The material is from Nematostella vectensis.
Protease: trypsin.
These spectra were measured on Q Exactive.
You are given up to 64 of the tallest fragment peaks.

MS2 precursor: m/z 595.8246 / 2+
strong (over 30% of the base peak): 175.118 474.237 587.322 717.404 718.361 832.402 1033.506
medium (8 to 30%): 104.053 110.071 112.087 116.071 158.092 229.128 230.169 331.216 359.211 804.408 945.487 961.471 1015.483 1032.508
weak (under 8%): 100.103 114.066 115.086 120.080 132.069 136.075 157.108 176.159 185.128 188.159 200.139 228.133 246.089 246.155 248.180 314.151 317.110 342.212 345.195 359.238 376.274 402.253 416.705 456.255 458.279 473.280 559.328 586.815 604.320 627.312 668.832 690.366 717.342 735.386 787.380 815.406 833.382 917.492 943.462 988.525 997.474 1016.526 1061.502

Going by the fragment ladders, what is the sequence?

Precursor m/z 595.8246, charge 2+, neutral mass 1189.635 Da.

y ladder (C-terminus first), start = water + proton (19.018):
y1 175.118: +156.100 = R
y2 246.155: +71.037 = A
y3 359.238: +113.083 = L/I
y4 473.280: +114.042 = N
y5 604.320: +131.040 = M
y6 717.404: +113.084 = L/I
Subtracting the last y ion from MH+: 473.24 = perhaps D + E, or M(+15.99) + P, after taking off the terminal +229.16 (order unknown)

b ions: N-terminus first, starting mass one proton (1.007):
b1 359.211: +358.204 = E with the terminal +229.16
b2 474.237: +115.026 = D
b3 587.322: +113.085 = L/I
b4 718.361: +131.039 = M
b5 832.402: +114.041 = N
b6 945.487: +113.085 = L/I
b7 1016.526: +71.039 = A
Last b -> MH+ - H2O (whole peptide): 156.11 = R

[TMT6plex]-EDLMNIAR, calculated mass 1189.633 Da, is the peptide that was matched. Telling L from I takes more than these masses.

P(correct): 0.99
Identified fragments: 104.053 imm(M), 112.087 imm(R-NH3), 157.108 y(1)-H2O+, 158.092 y(1)-NH3+, 175.118 y(1)+, 185.128 internal IA, 200.139 internal NI-CO, 228.133 internal NI, 229.128 y(2)-NH3+, 230.169 tag ion, 246.089 internal MN, 246.155 y(2)+, 331.216 a(1)+, 342.212 y(3)-NH3+, 359.211 b(1)+, 359.238 y(3)+, 456.255 y(4)-NH3+, 473.280 y(4)+, 474.237 b(2)+, 559.328 a(3)+, 586.815 p-H2O++, 587.322 b(3)+, 604.320 y(5)+, 690.366 a(4)+, 717.404 y(6)+, 718.361 b(4)+, 804.408 a(5)+, 815.406 y(7)-NH3+, 832.402 b(5)+, 917.492 a(6)+, 945.487 b(6)+, 988.525 a(7)+, 1016.526 b(7)+